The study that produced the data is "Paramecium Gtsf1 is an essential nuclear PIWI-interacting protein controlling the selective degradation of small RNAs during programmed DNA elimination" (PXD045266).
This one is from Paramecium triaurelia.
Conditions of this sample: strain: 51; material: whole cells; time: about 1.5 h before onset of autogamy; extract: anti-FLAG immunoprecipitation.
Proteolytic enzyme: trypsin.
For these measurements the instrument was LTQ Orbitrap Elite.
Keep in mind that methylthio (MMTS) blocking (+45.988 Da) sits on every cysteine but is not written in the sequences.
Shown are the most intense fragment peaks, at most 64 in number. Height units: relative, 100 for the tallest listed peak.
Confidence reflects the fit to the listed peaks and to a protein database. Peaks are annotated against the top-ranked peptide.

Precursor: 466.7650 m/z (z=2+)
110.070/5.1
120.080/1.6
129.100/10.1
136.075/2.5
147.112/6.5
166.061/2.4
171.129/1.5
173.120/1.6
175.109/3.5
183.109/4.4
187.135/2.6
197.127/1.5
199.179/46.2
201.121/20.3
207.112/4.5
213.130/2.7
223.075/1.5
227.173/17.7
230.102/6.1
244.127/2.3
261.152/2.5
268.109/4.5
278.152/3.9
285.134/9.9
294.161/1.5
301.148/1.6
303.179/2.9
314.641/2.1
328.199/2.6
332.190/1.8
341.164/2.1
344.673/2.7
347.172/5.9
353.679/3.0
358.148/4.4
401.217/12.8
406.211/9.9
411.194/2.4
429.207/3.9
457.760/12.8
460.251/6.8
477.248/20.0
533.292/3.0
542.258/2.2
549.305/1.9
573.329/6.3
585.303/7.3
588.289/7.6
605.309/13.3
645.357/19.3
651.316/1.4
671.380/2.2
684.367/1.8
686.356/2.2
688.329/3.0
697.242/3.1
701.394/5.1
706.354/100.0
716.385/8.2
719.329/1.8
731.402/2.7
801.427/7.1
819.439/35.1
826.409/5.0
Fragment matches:
147.112  y1 +K
278.152  y2 +M
406.211  y4 +GA
477.248  y5 +A
605.309  y6 +Q
706.354  y7 +T
353.679  y7(2+)
819.439  y8 +L
227.173  b2 +IL
344.673  y7-18(2+)
801.427  y8-18
401.217  y8-18(2+)
199.179  a2
457.760  parent-18(2+)
301.148  int TQA
First choice: ILTQAGAMK
Est. probability: 99%
Modifications: none | Elemental formula: C40H73N11O12S | Calculated monoisotopic mass: 931.5161 Da | Intensity explained: 58% | Neutral mass: 931.515 Da